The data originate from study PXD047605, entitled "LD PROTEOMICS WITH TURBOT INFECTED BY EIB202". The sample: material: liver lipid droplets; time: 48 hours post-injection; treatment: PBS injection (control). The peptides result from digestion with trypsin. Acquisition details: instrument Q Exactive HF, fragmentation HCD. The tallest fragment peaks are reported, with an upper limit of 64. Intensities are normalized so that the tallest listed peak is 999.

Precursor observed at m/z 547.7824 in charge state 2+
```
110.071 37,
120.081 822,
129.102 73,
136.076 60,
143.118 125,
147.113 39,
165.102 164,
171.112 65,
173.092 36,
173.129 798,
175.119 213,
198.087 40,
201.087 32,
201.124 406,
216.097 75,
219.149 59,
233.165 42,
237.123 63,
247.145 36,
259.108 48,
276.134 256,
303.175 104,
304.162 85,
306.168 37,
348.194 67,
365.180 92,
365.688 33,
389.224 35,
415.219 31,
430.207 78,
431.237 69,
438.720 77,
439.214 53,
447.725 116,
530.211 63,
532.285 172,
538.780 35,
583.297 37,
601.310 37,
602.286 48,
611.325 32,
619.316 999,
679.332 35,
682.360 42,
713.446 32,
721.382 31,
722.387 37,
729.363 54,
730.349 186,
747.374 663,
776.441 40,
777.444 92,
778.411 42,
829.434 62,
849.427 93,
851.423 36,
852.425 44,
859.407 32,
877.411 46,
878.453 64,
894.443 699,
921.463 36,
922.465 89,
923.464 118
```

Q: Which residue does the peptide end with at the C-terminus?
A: R, arginine.

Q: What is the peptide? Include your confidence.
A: SLFQSTQQR
Reliability: 99%

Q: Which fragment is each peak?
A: 619.32 (y5), 120.08 (imm(F)), 173.13 (a2), 894.44 (y7), 747.37 (y6), 201.12 (b2), 276.13 (int. FQ), 175.12 (y1), 730.35 (y6-NH3), 532.29 (y4), 447.73 (y7 2+), 303.18 (y2), 438.72 (y7-H2O 2+), 216.10 (int. QS), 431.24 (y3), 348.19 (b3), 729.36 (y6-H2O), 439.21 (y7-NH3 2+), 602.29 (y5-NH3), 877.41 (y7-NH3), 198.09 (int. QS-H2O), 601.31 (y5-H2O), 538.78 (parent-H2O 2+)

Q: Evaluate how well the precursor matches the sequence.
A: The theoretical value, m/z 547.7831, yields a relative error of -1.3 ppm.

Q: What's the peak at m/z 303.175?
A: m/z 303.175 is identified as y2, representing the last 2 residues (QR), charge 1+.

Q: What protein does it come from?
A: Uncharacterized protein (F2P81_017857, A0A6A4SDX8), residues 393 to 401; number of other genes with the same peptide: 2.